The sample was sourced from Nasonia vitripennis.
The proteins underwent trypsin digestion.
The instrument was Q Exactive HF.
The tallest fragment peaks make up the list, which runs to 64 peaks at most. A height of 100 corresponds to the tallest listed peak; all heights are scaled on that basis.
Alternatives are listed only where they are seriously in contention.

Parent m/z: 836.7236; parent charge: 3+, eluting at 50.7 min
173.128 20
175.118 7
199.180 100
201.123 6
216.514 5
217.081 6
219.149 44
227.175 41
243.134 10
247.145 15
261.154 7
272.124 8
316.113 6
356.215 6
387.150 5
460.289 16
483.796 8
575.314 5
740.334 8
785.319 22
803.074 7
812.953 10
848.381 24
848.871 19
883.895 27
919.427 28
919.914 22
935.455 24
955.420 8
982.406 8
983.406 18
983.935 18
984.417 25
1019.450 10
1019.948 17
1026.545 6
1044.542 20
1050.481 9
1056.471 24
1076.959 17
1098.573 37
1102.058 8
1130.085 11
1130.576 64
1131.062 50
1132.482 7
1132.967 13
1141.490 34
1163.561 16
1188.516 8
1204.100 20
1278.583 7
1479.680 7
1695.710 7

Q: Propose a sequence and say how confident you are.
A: LIEDAEAASESNDLDSC[Carbamidomethyl]IDKANK (fairly high)

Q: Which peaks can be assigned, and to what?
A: 261.154: y2, 460.289: y4, 575.314: y5, 935.455: y8, 1050.481: y9, 1163.561: y10, 1278.583: y11, 1479.680: y13, 740.334: y13(2+), 848.381: y15(2+), 883.895: y16(2+), 919.427: y17(2+), 983.935: y18(2+), 1019.450: y19(2+), 1076.959: y20(2+), 1141.490: y21(2+), 227.175: b2, 356.215: b3, 1132.482: y21-18(2+), 1132.967: y21-17(2+), 199.180: a2, 217.081: internal SE, 243.134: internal IE, 272.124: internal AEA, 316.113: internal EDA, 387.150: internal DAEA, 1019.948: y19(2+) iso1

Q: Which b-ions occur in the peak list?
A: b2 and b3.

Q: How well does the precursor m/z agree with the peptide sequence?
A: Calculated m/z: 836.7184; error: +6.2 ppm.